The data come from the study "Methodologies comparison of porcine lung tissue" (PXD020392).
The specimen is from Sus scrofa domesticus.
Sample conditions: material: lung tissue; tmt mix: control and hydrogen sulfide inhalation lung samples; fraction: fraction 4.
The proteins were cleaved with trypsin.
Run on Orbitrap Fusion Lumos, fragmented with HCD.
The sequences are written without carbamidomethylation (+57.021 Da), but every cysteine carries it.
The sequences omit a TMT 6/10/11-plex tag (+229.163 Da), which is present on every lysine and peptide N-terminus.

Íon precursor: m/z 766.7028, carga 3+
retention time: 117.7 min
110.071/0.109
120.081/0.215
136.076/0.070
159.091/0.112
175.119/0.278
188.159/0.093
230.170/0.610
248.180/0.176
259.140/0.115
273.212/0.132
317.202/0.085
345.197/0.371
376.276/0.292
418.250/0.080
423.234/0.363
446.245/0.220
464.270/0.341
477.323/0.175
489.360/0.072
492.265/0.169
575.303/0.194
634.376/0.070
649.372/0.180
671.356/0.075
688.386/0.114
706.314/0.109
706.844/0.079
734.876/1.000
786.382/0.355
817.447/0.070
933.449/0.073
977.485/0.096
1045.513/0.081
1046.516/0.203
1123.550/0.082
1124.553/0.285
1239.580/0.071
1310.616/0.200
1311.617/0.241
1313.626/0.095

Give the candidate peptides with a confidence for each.
SEPQDFQEADSWGDTK - 0.99

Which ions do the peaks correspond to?
immonium F at 120.081; immonium W at 159.091; cleaved tag at 230.170; b1 at 317.202; y1 at 376.276; a2 at 418.250; b2 at 446.245; y2 at 477.323; y4 at 649.372; b4 at 671.356; b5 at 786.382; y5-H2O at 817.447; b6 at 933.449

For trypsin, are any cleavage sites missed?
None were missed.

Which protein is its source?
Microtubule associated protein 1A (A0A8D1RDR1), residues 1258 to 1273 (shared; other genes: 42).

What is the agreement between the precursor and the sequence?
m/z (calc) = 766.7024; error = +0.5 ppm.

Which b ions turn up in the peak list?
b1, b2, b4, b5 and b6.